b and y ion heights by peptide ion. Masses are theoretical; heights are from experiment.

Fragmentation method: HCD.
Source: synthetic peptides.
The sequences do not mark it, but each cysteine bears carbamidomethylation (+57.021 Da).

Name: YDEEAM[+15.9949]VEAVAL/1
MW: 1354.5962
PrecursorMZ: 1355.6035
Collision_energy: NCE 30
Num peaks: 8
279.10 29 b2
408.14 33 b3
537.18 39 b4
608.22 81 b5
755.26 100 b6
854.32 62 b7
983.37 53 b8
1054.40 54 b9

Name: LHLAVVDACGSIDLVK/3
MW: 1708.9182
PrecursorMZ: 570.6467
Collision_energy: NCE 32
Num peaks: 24
147.11 17 y1
246.18 12 y2
251.15 28 b2
317.21 4 b6++
337.71 1 y6++
359.27 13 y3
364.23 24 b3
374.72 10 b7++
410.24 4 b8++
435.27 30 b4
446.23 24 y8++
474.29 18 y4
481.75 2 y9++
534.34 79 b5
587.38 15 y5
633.41 26 b6
674.41 20 y6
731.43 100 y7
748.44 53 b7
819.47 22 b8
891.46 33 y8
962.50 8 y9
979.50 2 b9
1077.52 7 y10

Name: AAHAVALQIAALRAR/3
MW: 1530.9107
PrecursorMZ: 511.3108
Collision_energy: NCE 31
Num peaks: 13
143.08 2 b2
175.12 5 y1
280.14 49 b3
351.18 20 b4
449.78 4 y8++
450.25 5 b5
506.32 11 y9++
521.28 4 b6
541.84 36 y10++
591.38 67 y11++
626.90 100 y12++
657.42 4 y6
695.43 11 y13++

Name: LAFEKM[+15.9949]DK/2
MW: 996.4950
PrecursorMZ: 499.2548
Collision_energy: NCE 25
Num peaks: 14
147.11 6 y1
185.13 31 b2
262.14 2 y2
332.20 4 b3
407.19 100 y6++
409.18 6 y3
442.71 59 y7++
461.24 4 b4
537.27 13 y4
589.33 1 b5
666.31 20 y5
813.38 60 y6
851.40 7 b7
884.42 15 y7

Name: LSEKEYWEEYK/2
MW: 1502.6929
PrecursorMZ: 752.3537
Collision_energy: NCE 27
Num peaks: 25
147.11 32 y1
201.12 18 b2
310.18 87 y2
330.17 7 b3
439.22 23 y3
458.26 13 b4
533.25 4 b8++
568.26 24 y4
587.30 30 b5
587.77 37 y8++
597.77 6 b9++
652.30 37 y9++
679.30 3 b10++
695.81 100 y10++
750.37 19 b6
754.34 37 y5
917.40 53 y6
936.45 9 b7
1046.45 65 y7
1065.49 11 b8
1174.54 25 y8
1194.53 26 b9
1303.58 15 y9
1357.59 9 b10
1390.62 8 y10

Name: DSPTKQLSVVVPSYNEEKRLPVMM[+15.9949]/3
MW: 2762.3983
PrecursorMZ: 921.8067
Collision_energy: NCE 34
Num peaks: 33
166.05 27 y1
203.07 4 b2
297.09 28 y2
300.12 3 b3
401.17 10 b4
429.22 9 b8++
445.75 4 y7++
493.21 20 y4
529.26 6 b5
606.30 7 y5
631.82 7 y10++
657.32 34 b6
713.35 6 y11++
756.86 6 y12++
762.40 9 y6
770.40 23 b7
805.39 100 y13++
808.42 3 b15++
854.92 19 y14++
857.44 23 b8
890.50 10 y7
904.46 12 y15++
953.99 5 y16++
956.50 36 b9
997.51 17 y17++
1019.54 10 y8
1054.05 10 y18++
1055.57 20 b10
1118.08 11 y19++
1148.58 8 y9
1154.64 11 b11
1262.62 7 y10
1609.77 7 y13

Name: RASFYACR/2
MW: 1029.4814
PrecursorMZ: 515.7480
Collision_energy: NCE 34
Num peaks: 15
175.12 81 y1
228.15 3 b2
313.16 4 b5++
315.18 3 b3
335.15 8 y2
348.68 2 b6++
406.19 11 y3
462.25 30 b4
569.25 17 y4
625.31 57 b5
696.35 81 b6
716.32 16 y5
803.35 61 y6
856.38 33 b7
874.39 100 y7

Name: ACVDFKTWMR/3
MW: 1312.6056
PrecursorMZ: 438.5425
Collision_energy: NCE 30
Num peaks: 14
175.12 13 y1
232.08 36 b2
306.16 11 y2
331.14 2 b3
361.19 18 y5++
434.73 42 y6++
446.17 4 b4
492.24 79 y3
541.78 39 y8++
593.29 100 y4
621.79 30 y9++
721.38 31 y5
868.45 23 y6
983.48 28 y7

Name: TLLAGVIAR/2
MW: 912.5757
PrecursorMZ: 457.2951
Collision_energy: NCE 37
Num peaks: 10
175.12 26 y1
215.14 62 b2
246.16 5 y2
328.22 6 b3
359.24 9 y3
458.31 6 y4
515.33 57 y5
586.37 88 y6
699.45 100 y7
812.54 2 y8

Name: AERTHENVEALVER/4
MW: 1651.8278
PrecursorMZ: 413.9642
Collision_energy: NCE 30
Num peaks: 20
175.12 36 y1
201.09 1 b2
202.12 7 y3++
258.66 4 y4++
298.15 5 b5++
304.16 51 y2
357.19 1 b3
362.67 15 b6++
403.23 100 y3
419.69 99 b7++
458.24 3 b4
469.23 53 b8++
516.31 20 y4
533.75 58 b9++
569.27 44 b10++
587.35 14 y5
595.29 13 b5
724.34 9 b6
838.38 8 b7
937.45 1 b8

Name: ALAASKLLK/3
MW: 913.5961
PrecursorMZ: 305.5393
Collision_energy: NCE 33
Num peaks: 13
147.11 100 y1
185.13 59 b2
251.19 2 y4++
256.17 7 b3
260.20 85 y2
294.71 19 y5++
330.23 34 y6++
365.74 7 y7++
373.28 80 y3
501.38 29 y4
588.41 84 y5
659.45 48 y6
730.48 21 y7

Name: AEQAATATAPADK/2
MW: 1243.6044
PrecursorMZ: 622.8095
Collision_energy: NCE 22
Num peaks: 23
147.11 3 y1
201.09 23 b2
262.14 4 y2
329.15 46 b3
333.18 2 y3
400.18 45 b4
430.23 74 y4
471.22 53 b5
501.27 31 y5
522.77 73 y11++
572.27 24 b6
587.29 4 y12++
602.31 49 y6
643.30 15 b7
673.35 52 y7
744.35 14 b8
774.40 100 y8
815.39 17 b9
845.44 72 y9
916.47 57 y10
983.48 1 b11
1044.53 18 y11
1098.51 2 b12

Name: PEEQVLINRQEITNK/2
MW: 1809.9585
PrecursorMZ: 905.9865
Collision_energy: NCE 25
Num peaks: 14
261.16 45 y2
356.15 48 b3
362.20 100 y3
475.29 42 y4
484.20 70 b4
583.27 48 b5
696.36 67 b6
728.42 45 y12++
792.94 64 y13++
832.93 48 b14++
1002.53 48 y8
1115.62 39 y9
1228.70 48 y10
1449.77 73 b12

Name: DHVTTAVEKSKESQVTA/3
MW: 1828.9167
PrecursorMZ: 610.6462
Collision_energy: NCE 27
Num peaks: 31
191.10 93 y2
253.09 100 b2
290.17 6 y3
313.15 3 b6++
352.16 47 b3
362.68 4 b7++
427.21 2 b8++
453.21 11 b4
489.27 5 y9++
491.25 2 b9++
505.26 4 y5
534.77 3 b10++
553.79 3 y10++
554.26 7 b5
598.82 4 b11++
625.29 33 b6
638.84 1 y12++
663.34 7 b12++
689.36 5 y13++
706.85 5 b13++
724.36 19 b7
739.89 24 y14++
770.88 25 b14++
789.42 41 y15++
820.42 41 b15++
849.43 30 y8
853.41 13 b8
870.94 2 b16++
977.53 4 y9
981.50 1 b9
1106.57 3 y10